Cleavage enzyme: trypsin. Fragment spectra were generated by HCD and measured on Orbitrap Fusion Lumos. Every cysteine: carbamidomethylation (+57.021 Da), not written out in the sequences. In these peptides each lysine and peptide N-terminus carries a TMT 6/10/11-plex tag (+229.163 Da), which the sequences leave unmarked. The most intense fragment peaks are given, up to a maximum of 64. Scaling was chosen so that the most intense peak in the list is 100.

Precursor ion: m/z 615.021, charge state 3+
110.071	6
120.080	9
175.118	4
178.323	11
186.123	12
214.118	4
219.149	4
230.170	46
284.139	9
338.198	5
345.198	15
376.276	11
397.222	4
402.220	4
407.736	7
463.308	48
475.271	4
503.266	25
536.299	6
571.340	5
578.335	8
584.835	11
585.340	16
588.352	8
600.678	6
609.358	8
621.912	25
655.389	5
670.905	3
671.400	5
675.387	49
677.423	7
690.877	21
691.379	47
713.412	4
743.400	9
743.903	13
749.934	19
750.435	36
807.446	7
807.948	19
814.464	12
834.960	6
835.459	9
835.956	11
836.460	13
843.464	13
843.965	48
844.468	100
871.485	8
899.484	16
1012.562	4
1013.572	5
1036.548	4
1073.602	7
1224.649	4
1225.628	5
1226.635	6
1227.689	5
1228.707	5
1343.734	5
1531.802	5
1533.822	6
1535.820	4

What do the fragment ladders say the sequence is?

From precursor m/z 615.021 and charge 3+, the neutral mass comes to 1842.041 Da.

Reading the y ions from the C-terminus, with water plus a proton (19.018) as the start:
y1 376.276: +357.258 = K(+229.16)
y2 463.308: +87.032 = S
y3 578.335: +115.027 = D
y4 675.387: +97.052 = P
Step from the last y ion to MH+: 1167.66 = a gap, not read here

b-ion series, N-terminus onward, starting at 1.007 (a proton):
b1 345.198: +344.191 = a mass that would fit D, after taking off the terminal +229.16
b2 402.220: +57.022 = G
b3 503.266: +101.046 = T
b(n) 899.484: +396.218 = a gap, not read here
b(n) 1012.562: +113.078 = L/I

Given the precursor mass, the b ion at 1012.562 and the y ion at 675.387 break bonds that are 156.11 apart: R

So far the sequence reads [344.191 Da]GT[396.218 Da]LRPDSK, with masses in place of the unread parts. L stands for leucine or isoleucine, which have the same mass.

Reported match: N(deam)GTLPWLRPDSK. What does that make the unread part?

(tmt)-N(deam) weighs 344.190, for the gap of 344.191.
LPW weighs 396.216, for the gap of 396.218.
Whole peptide: calculated 1842.041 Da, measured 1842.041.

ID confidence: confident
Fragment matches: cleaved tag at 230.170, y4++ at 338.198, b1 at 345.198, y1 at 376.276, int(LPW) at 397.222, b2 at 402.220, y5-NH3++ at 407.736, y2 at 463.308, a3 at 475.271, b3 at 503.266, y3 at 578.335, b8++ at 584.835, y4 at 675.387, b10++ at 690.877, y11++ at 749.934, y5-NH3 at 814.464, a6 at 871.485, b6 at 899.484, b7 at 1012.562, b7 isotope at 1013.572